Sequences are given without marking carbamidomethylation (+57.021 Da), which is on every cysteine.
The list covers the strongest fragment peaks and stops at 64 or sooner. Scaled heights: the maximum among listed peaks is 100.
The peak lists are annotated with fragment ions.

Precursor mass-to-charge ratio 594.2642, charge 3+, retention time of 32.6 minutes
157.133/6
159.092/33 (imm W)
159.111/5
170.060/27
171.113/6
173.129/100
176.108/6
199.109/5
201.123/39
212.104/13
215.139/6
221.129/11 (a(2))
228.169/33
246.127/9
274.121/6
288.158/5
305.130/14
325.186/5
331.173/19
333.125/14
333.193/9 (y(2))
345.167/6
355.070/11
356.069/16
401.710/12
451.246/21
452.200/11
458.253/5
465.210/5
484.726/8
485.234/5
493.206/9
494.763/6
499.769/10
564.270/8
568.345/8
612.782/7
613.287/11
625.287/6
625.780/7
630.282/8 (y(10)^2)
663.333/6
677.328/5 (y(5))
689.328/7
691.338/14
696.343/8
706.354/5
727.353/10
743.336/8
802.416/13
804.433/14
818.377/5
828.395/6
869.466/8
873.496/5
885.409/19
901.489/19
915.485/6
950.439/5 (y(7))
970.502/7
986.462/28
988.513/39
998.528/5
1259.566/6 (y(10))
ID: FTCLN[Deamidated]GHCISEQWK
Certainty: 30%
Alternative assignments: n/a

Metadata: Taxon: Equus caballus. Sample conditions: material: seminal plasma. The peptides come from proteins digested with trypsin. Note that the data were acquired on Q Exactive HF with HCD fragmentation.